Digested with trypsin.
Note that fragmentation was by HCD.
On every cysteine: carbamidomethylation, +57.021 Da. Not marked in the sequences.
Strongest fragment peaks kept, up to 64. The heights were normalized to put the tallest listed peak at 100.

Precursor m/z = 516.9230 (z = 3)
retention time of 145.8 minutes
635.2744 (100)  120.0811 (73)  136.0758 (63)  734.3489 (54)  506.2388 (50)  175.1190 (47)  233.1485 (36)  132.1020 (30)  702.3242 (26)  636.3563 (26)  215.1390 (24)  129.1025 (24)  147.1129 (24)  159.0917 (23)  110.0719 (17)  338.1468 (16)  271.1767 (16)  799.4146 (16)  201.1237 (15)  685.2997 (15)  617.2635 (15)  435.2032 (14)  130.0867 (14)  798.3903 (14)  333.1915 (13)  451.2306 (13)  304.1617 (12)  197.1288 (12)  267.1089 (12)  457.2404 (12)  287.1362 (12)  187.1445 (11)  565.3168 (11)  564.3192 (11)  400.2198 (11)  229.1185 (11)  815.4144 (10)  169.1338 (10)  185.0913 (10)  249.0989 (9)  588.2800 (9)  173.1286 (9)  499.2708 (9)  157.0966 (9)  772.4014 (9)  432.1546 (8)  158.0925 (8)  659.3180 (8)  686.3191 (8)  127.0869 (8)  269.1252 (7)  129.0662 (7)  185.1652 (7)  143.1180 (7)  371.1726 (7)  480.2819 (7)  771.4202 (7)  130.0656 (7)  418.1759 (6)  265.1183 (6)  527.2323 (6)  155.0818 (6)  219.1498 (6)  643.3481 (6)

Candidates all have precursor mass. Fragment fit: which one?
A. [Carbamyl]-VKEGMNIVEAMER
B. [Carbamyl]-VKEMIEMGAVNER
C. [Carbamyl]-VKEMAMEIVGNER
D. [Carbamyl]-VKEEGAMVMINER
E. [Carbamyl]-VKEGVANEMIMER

A, [Carbamyl]-VKEGMNIVEAMER. Matching b and y ions: 11 for A, 4 for B, 4 for C, 4 for D and 6 for E.

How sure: 99%
Fragment annotation: 127.0869 -> b2-H2O++ | 158.0925 -> y1-NH3+ | 175.1190 -> y1+ | 271.1767 -> b2+ | 287.1362 -> y2-NH3+ | 304.1617 -> y2+ | 400.2198 -> b3+ | 418.1759 -> y3-NH3+ | 432.1546 -> int(EGMN) | 435.2032 -> y3+ | 457.2404 -> b4+ | 506.2388 -> y4+ | 588.2800 -> b5+ | 685.2997 -> b6-NH3+ | 702.3242 -> b6+ | 734.3489 -> y6+ | 815.4144 -> b7+